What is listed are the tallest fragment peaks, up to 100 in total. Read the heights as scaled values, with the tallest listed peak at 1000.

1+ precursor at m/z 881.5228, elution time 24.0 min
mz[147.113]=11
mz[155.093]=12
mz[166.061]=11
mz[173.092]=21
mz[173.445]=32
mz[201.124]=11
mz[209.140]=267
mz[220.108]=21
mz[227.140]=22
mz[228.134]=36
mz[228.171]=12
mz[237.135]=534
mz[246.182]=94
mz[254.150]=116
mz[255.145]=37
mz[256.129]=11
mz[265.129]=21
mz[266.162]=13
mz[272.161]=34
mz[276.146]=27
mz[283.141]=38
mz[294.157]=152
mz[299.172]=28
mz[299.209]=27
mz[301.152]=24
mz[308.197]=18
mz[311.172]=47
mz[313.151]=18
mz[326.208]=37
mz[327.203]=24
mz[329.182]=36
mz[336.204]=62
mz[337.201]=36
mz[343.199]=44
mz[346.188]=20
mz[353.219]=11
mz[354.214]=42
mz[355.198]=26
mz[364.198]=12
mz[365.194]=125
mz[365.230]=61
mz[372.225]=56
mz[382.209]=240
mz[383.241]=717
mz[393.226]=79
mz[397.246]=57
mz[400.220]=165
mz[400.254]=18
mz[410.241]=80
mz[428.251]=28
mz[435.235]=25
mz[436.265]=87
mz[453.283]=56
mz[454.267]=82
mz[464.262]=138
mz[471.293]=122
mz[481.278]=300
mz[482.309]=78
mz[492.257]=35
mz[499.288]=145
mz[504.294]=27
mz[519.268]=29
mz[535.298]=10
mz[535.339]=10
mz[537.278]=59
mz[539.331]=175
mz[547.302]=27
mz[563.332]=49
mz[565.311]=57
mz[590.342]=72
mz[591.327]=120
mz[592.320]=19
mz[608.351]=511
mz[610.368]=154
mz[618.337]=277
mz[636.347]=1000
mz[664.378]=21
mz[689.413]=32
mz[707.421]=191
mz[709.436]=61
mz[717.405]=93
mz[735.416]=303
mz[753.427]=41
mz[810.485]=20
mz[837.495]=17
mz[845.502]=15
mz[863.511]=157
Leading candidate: ATVAGVHVK
Estimated confidence: 99%
Alternatives: n/a
Modified residues: none; Chemical formula: C39H68N12O11; Calculated monoisotopic mass: 880.5131 Da; Precursor mass error: +2.8 ppm; Bonds covered: 8 of 8; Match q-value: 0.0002; Species: Homo sapiens; Measured neutral mass: 880.516 Da
Explained peaks:
ion	m/z
y_1	147.113
y_2	246.182
y_3	383.241
y_4	482.309
y_5	539.331
y_6	610.368
y_7	709.436
y_8	810.485
b_2	173.092
b_3	272.161
b_4	343.199
b_5	400.220
b_6	499.288
b_7	636.347
b_8	735.416
y_2-18	228.171
y_3-18	365.230
b_5-18	382.209
b_6-18	481.278
b_7-18	618.337
b_8-18	717.405
a_5	372.225
a_6	471.293
a_7	608.351
a_8	707.421
parent-18	863.511
internal TV	201.124
internal VH-28	209.140
internal VAG	228.134
internal VH	237.135
internal GVH	294.157
internal VAGV	327.203
internal TVAG	329.182
internal VHV	336.204
internal AGVH	365.194
internal GVHV	393.226

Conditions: The origin of the sample is Homo sapiens. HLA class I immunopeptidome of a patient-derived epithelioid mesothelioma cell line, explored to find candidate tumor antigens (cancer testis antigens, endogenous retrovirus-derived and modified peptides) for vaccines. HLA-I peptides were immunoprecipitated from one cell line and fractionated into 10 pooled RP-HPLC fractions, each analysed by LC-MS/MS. There was no protease digestion in this experiment. Instrument | Orbitrap Fusion.